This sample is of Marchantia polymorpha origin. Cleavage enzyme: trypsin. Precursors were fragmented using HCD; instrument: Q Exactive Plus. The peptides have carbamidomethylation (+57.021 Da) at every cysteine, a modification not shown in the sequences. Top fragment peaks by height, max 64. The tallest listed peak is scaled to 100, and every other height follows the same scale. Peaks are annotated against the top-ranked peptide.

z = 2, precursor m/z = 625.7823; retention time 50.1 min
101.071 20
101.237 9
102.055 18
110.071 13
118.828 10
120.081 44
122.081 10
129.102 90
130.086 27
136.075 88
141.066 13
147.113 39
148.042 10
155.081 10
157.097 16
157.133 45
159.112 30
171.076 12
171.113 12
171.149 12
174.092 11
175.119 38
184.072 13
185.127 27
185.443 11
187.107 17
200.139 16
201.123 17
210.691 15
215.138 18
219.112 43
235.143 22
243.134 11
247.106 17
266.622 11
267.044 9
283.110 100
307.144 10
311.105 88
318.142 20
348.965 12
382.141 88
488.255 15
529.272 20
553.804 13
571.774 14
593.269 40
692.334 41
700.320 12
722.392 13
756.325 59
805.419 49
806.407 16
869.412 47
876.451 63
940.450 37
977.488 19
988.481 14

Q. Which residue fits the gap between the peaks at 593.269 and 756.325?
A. Gap of 163.056 observed, consistent with residue mass 163.063 for tyrosine (Y).

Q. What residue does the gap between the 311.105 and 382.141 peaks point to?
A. The peaks are 71.036 apart, matching alanine (A) with residue mass 71.037.

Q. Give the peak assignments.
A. y(1) +R 175.119; y(5) 593.269; y(6) +Y 756.325; y(7) +L 869.412; y(8) +A 940.450; b(2) +M(ox)Y 311.105; b(3) +A 382.141; y(5)-CH4SO 529.272; y(6)-CH4SO 692.334; y(7)-CH4SO 805.419; y(8)-CH4SO 876.451; b(2)-CH4SO 247.106; b(3)-CH4SO 318.142; a(2) 283.110; immonium E 102.055; immonium Y 136.075

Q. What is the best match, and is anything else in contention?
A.
#1 M(ox)YALYAAM(ox)ER (prob. 99%)

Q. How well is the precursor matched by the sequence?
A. m/z calculated: 625.7808. Resulting error: +2.3 ppm.

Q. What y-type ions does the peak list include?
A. y1, y5, y6, y7 and y8.